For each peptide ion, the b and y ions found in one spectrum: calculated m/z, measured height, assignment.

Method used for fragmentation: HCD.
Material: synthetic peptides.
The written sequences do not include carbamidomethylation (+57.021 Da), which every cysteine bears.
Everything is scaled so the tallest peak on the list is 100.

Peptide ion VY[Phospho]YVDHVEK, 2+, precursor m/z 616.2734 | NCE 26
[147.113,9.0] y1
[276.155,8.0] y2
[375.224,5.0] y3
[429.165,2.0] b6²⁺
[478.699,1.0] b7²⁺
[506.169,23.0] b3
[512.283,15.0] y4
[543.221,4.0] b8²⁺
[566.739,100.0] y8²⁺
[605.237,3.0] b4
[627.310,14.0] y5
[720.264,5.0] b5
[726.378,21.0] y6
[857.323,7.0] b6
[956.391,6.0] b7
[1085.434,9.0] b8
[1132.471,18.0] y8

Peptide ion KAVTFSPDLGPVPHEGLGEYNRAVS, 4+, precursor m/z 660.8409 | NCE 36
[106.050,15.0] y1
[200.139,5.0] b2
[205.118,3.0] y2
[299.208,13.0] b3
[400.255,7.0] b4
[423.721,2.0] b8²⁺
[432.257,3.0] y4
[508.774,2.0] b10²⁺
[542.274,2.0] y15³⁺
[546.299,11.0] y5
[547.324,20.0] b5
[561.281,3.0] y16³⁺
[634.356,33.0] b6
[666.321,21.0] y12²⁺
[669.669,4.0] y19³⁺
[709.363,17.0] y6
[714.847,100.0] y13²⁺
[764.381,5.0] y14²⁺
[812.908,15.0] y15²⁺
[838.405,4.0] y7
[841.418,25.0] y16²⁺
[846.436,60.0] b8
[895.427,15.0] y8
[897.960,6.0] y17²⁺
[955.474,5.0] y18²⁺
[959.520,5.0] b9
[1004.000,2.0] y19²⁺
[1008.511,5.0] y9
[1016.541,4.0] b10
[1065.532,16.0] y10
[1194.575,13.0] y11
[1331.634,2.0] y12
[1428.687,7.0] y13

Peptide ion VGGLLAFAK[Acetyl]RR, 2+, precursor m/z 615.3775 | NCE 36
[157.097,20.0] b2
[175.119,75.0] y1
[214.119,100.0] b3
[327.203,55.0] b4
[331.220,5.0] y2
[360.219,10.0] y5²⁺
[395.738,15.0] y6²⁺
[440.287,12.0] b5
[452.280,23.0] y7²⁺
[501.326,5.0] y3
[508.822,12.0] y8²⁺
[511.324,10.0] b6
[528.322,1.0] b10²⁺
[537.333,25.0] y9²⁺
[565.843,53.0] y10²⁺
[572.363,13.0] y4
[658.392,4.0] b7
[719.431,22.0] y5
[729.429,12.0] b8
[790.468,35.0] y6
[899.535,3.0] b9
[903.552,19.0] y7
[1055.636,22.0] b10
[1073.658,43.0] y9
[1130.679,5.0] y10

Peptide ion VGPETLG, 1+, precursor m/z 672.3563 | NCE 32
[157.097,3.0] b2
[189.123,9.0] y2
[254.150,21.0] b3
[290.171,24.0] y3
[383.193,51.0] b4
[419.214,4.0] y4
[484.240,28.0] b5
[516.266,100.0] y5
[573.288,21.0] y6
[597.324,25.0] b6